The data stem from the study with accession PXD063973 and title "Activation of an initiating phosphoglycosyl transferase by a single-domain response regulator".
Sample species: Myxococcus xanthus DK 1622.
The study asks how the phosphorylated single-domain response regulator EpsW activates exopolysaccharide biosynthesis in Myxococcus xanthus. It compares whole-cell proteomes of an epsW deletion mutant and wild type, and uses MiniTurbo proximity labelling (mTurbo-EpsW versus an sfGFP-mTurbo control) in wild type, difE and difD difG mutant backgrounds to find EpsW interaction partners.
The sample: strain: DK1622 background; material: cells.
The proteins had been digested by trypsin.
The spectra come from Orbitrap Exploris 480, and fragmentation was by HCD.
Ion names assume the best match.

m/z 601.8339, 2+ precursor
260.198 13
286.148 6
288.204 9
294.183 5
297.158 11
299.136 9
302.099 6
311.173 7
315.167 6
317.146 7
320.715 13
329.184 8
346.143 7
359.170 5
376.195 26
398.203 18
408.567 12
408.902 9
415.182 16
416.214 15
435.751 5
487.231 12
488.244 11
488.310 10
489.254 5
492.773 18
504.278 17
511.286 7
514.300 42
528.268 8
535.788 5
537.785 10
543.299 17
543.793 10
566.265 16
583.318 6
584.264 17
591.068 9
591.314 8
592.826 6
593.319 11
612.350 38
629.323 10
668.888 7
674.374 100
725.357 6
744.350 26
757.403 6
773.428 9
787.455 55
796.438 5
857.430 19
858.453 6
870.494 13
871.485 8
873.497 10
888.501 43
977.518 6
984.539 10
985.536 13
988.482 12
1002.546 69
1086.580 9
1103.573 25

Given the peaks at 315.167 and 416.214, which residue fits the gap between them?
Here the gap is 101.047, a match for threonine (T) with its residue mass of 101.048.

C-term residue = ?
Lysine [K].

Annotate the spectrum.
| m/z | ion |
|---|---|
| 260.198 | y2 |
| 488.310 | y4 |
| 674.374 | y6 |
| 787.455 | y7 |
| 888.501 | y8 |
| 1002.546 | y9 |
| 315.167 | b3 |
| 416.214 | b4 |
| 870.494 | y8-H2O |
| 871.485 | y8-NH3 |
| 435.751 | y8-H2O 2+ |
| 984.539 | y9-H2O |
| 985.536 | y9-NH3 |
| 492.773 | y9-H2O 2+ |
| 1086.580 | y10-NH3 |
| 543.299 | y10-H2O 2+ |
| 543.793 | y10-NH3 2+ |
| 297.158 | b3-H2O |
| 398.203 | b4-H2O |
| 511.286 | b5-H2O |
| 583.318 | b6-NH3 |
| 592.826 | parent-H2O 2+ |
| 593.319 | parent-NH3 2+ |
| 299.136 | internal TNT-H2O |
| 302.099 | internal ADD |
| 311.173 | internal NTI-H2O |
| 317.146 | internal TNT |
| 329.184 | internal NTI |
| 415.182 | internal IADD |

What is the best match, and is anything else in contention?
{"VTNTIADDIIK": 0.99}
Likely interfering peptide: VDMLDDPELR/2 at m/z 601.79, with y2 288.204, b3 346.143, y4 514.300, y5 629.323, y6 744.350, y8 988.482